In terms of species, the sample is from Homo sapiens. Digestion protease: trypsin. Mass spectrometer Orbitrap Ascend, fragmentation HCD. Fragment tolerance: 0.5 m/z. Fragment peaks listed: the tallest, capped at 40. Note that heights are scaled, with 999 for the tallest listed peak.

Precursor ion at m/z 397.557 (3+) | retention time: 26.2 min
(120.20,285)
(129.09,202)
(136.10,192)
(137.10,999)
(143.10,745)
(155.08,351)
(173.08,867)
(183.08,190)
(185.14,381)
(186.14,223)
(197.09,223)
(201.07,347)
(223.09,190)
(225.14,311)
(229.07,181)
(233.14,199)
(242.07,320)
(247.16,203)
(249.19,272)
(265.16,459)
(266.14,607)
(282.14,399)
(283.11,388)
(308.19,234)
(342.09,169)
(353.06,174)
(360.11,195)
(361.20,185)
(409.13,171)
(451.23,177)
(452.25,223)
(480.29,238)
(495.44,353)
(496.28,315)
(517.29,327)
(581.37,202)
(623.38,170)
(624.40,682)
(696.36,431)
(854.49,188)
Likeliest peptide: SLK[Label:13C(6)15N(2)]DEDVLQK[Label:13C(6)15N(2)], very strong
PTMs: a heavy SILAC label on K3 and a heavy SILAC label on K10; Cleavages seen: 6 of 9; From protein: Very-long-chain enoyl-CoA reductase (TECR, Q9NZ01); Protein positions: 58-67; Protein's organism: Homo sapiens; Order not shown by the fragments: S1-L2, V7-Q9
Ions assigned:
(120.20,285) "unknown"
(129.09,202) "unknown"
(136.10,192) "unknown"
(137.10,999) "y1-H2O"
(143.10,745) "unknown"
(155.08,351) "y1"
(173.08,867) "a2"
(183.08,190) "b2-H2O"
(185.14,381) "unknown"
(186.14,223) "unknown"
(197.09,223) "unknown"
(201.07,347) "b2"
(223.09,190) "unknown"
(225.14,311) "unknown"
(229.07,181) "unknown"
(233.14,199) "unknown"
(242.07,320) "unknown"
(247.16,203) "unknown"
(249.19,272) "unknown"
(265.16,459) "y2-H2O"
(266.14,607) "unknown"
(282.14,399) "b5-H2O^2+"
(283.11,388) "unknown"
(308.19,234) "unknown"
(342.09,169) "unknown"
(353.06,174) "unknown"
(360.11,195) "unknown"
(361.20,185) "unknown"
(409.13,171) "unknown"
(451.23,177) "unknown"
(452.25,223) "b4"
(480.29,238) "unknown"
(495.44,353) "y4"
(496.28,315) "unknown"
(517.29,327) "unknown"
(581.37,202) "b5"
(623.38,170) "unknown"
(624.40,682) "unknown"
(696.36,431) "b6"
(854.49,188) "y7"